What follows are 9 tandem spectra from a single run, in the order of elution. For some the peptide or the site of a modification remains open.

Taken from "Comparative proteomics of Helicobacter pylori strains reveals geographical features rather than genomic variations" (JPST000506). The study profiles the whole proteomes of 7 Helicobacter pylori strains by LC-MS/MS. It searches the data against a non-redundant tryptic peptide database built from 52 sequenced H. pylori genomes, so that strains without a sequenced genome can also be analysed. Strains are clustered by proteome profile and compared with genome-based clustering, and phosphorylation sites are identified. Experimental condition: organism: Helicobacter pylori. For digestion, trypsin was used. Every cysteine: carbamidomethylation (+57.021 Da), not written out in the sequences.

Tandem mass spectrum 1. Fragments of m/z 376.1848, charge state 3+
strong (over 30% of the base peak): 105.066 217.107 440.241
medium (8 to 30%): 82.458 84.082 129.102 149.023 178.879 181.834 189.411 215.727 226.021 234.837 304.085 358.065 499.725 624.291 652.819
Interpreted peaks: no ion series assigned
Peptide matches: no peptide assigned

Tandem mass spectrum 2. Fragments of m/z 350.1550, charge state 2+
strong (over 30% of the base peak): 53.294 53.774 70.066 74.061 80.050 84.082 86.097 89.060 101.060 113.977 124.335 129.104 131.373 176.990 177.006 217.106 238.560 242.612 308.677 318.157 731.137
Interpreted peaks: no ion series assigned
Peptide matches: unidentified

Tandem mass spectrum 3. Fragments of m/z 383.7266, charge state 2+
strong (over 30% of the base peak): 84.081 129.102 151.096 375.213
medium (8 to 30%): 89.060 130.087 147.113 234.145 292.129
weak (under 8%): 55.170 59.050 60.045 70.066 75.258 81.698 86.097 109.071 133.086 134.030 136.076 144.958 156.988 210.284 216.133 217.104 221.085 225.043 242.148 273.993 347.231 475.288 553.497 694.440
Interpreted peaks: 147.113 is y1 +K | 234.145 is y2 +S | 347.231 is y3 +L | 292.129 is b3 +GSF | 129.102 is y1-H2O | 130.087 is y1-NH3 | 216.133 is y2-H2O | 375.213 is precursor-NH3(2+) | 60.045 is immonium S | 84.081 is immonium K-NH3 | 86.097 is immonium L/I
Peptide matches:
#1 GSFKLSK (prob. 85%)
Precursor error: +0.2 ppm | Share of listed intensity explained: 73% | Bonds covered: 4 of 6

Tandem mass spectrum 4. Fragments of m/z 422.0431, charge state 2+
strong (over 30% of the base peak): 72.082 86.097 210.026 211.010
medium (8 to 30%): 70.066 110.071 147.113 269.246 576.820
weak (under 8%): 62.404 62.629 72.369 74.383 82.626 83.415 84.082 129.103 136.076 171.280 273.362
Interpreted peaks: no ion series assigned
Peptide matches: none found

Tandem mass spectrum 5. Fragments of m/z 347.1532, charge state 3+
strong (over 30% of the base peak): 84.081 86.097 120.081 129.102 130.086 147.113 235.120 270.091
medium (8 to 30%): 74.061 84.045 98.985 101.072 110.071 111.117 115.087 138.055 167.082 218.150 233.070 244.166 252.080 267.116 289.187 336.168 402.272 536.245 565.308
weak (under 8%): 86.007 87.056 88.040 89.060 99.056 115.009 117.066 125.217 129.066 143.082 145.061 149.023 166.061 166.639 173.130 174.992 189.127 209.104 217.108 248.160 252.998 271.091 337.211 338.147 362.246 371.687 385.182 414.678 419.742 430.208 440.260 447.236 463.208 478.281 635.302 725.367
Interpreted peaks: no ion series assigned
Peptide matches: none found

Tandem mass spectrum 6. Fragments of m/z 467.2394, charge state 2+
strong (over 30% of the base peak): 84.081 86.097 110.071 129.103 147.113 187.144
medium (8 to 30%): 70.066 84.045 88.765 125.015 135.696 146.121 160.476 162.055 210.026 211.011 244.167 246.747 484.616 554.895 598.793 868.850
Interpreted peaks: no ion series assigned
Peptide matches: no peptide assigned

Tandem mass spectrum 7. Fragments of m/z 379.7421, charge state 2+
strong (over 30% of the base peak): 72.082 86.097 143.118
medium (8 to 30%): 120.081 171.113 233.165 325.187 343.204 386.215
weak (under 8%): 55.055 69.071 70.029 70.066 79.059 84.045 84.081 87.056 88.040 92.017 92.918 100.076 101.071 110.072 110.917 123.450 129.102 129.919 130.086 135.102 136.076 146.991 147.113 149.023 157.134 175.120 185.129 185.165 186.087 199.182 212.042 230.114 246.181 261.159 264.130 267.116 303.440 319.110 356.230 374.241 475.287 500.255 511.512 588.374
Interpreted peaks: 147.113 is y1 +K | 246.181 is y2 +V | 374.241 is y3 +Q | 475.287 is y4 +T | 588.374 is y5 +L | 171.113 is b2 +AV | 129.102 is y1-H2O | 130.086 is y1-NH3 | 356.230 is y3-H2O | 143.118 is a2 | 230.114 is internal-TQ | 325.187 is internal-LTQ-H2O | 343.204 is internal-LTQ | 72.082 is immonium V | 84.045 is immonium Q-NH3 | 84.081 is immonium K-NH3 | 86.097 is immonium L/I | 101.071 is immonium Q
Peptide matches:
#1 AVLTQVK (prob. 90%)
Precursor error: -0.2 ppm | Share of listed intensity explained: 73% | Bonds covered: 5 of 6 | Protein match: Transcription termination/antitermination protein NusA (nusA, P55977) | Taxon: Helicobacter pylori

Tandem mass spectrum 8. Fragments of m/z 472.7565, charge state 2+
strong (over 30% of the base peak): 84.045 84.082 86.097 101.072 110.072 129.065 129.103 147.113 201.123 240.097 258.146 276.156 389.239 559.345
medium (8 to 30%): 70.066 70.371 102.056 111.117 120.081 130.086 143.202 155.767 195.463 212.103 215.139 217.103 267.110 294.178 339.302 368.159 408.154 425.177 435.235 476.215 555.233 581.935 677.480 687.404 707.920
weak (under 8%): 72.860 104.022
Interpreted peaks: 147.113 is y1 +K | 276.156 is y2 +E | 389.239 is y3 +L | 559.345 is y5 +GL | 687.404 is y6 +Q | 129.103 is y1-H2O | 130.086 is y1-NH3 | 258.146 is y2-H2O | 240.097 is b2-H2O | 368.159 is b3-H2O | 425.177 is b4-H2O | 102.056 is a1 | 84.045 is immonium E-H2O | 84.082 is immonium K-NH3 | 86.097 is immonium L/I | 101.072 is immonium Q
Peptide matches:
#1 EQQGLLEK (prob. 95%)
Precursor error: +1.0 ppm | Share of listed intensity explained: 66% | Bonds covered: 5 of 7 | Protein match: Chaperone protein DnaJ (dnaJ, Q9ZJQ2) | Taxon: Helicobacter pylori

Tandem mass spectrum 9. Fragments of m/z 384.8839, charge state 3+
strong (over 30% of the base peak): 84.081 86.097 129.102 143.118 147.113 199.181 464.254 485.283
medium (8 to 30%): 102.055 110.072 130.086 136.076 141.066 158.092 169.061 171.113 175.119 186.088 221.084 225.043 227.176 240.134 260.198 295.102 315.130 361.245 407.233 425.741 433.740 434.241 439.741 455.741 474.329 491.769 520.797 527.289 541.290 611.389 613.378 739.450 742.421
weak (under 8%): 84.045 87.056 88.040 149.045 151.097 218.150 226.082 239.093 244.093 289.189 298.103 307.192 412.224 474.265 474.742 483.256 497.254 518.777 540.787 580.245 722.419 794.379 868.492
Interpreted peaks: no ion series assigned
Peptide matches: no peptide assigned